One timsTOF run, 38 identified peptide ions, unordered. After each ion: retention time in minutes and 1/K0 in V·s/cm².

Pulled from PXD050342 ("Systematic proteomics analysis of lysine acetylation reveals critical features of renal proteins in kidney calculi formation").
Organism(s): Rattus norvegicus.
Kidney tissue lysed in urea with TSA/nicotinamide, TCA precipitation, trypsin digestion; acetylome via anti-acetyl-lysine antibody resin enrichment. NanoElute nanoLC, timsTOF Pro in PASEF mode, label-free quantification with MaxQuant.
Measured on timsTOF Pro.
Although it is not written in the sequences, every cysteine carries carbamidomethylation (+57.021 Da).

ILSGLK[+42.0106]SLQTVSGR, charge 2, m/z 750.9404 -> 1/K0 1.044, RT 40.2 min
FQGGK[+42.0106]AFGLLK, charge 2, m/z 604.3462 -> 1/K0 0.924, RT 42.1 min
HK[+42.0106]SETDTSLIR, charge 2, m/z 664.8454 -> 1/K0 0.972, RT 13.9 min
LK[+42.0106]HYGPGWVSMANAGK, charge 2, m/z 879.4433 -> 1/K0 1.117, RT 29.9 min
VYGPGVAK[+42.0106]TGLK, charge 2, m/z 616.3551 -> 1/K0 0.946, RT 25.5 min
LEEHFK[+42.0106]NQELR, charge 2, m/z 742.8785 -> 1/K0 1.024, RT 18.5 min
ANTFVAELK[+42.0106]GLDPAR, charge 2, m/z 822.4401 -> 1/K0 1.074, RT 51.4 min
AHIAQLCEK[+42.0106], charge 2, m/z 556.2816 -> 1/K0 0.892, RT 18.5 min
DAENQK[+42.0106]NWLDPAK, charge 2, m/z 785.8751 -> 1/K0 1.031, RT 33.9 min
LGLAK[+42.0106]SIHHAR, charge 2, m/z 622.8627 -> 1/K0 0.994, RT 12.5 min
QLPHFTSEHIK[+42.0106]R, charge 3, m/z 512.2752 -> 1/K0 0.819, RT 19.4 min
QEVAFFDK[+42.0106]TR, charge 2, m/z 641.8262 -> 1/K0 0.942, RT 35.2 min
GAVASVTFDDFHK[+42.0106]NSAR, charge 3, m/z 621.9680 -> 1/K0 0.895, RT 31.2 min
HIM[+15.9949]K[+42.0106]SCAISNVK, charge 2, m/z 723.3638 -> 1/K0 1.042, RT 14.5 min
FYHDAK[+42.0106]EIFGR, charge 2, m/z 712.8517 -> 1/K0 1.007, RT 32.2 min
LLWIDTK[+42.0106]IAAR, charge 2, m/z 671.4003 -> 1/K0 0.985, RT 50.7 min
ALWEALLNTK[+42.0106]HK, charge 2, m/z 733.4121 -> 1/K0 1.057, RT 45.7 min
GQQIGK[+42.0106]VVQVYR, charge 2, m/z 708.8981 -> 1/K0 0.985, RT 29.8 min
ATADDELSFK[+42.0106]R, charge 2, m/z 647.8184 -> 1/K0 0.945, RT 26.6 min
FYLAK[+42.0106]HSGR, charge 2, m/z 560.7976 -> 1/K0 0.908, RT 16.8 min
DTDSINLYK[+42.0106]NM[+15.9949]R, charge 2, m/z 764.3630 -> 1/K0 1.031, RT 26.7 min
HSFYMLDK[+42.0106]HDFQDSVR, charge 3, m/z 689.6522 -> 1/K0 0.919, RT 36.6 min
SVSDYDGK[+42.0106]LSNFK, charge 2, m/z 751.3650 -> 1/K0 1.028, RT 32.8 min
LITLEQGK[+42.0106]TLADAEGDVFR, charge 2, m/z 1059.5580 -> 1/K0 1.255, RT 51.0 min
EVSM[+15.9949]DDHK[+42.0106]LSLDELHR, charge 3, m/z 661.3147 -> 1/K0 0.916, RT 26.2 min
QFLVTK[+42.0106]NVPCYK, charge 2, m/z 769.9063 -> 1/K0 1.054, RT 37.2 min
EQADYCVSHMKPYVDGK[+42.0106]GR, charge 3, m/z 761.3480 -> 1/K0 0.943, RT 21.9 min
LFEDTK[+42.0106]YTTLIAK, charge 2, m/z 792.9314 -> 1/K0 1.071, RT 45.2 min
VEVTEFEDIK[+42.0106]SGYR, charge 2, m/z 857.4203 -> 1/K0 1.083, RT 41.7 min
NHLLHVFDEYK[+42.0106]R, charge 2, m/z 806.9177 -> 1/K0 1.071, RT 30.9 min
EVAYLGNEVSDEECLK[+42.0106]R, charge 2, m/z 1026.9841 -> 1/K0 1.180, RT 34.7 min
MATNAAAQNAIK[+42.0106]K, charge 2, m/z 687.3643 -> 1/K0 0.978, RT 14.3 min
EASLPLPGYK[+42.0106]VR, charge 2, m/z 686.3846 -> 1/K0 0.990, RT 39.5 min
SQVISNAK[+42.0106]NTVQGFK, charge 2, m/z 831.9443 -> 1/K0 1.083, RT 30.9 min
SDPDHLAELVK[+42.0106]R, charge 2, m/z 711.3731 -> 1/K0 1.017, RT 29.9 min
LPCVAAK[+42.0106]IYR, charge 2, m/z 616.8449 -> 1/K0 0.942, RT 36.5 min
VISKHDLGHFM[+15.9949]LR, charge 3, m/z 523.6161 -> 1/K0 0.845, RT 19.0 min
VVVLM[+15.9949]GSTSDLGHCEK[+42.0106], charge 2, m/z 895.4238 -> 1/K0 1.121, RT 28.7 min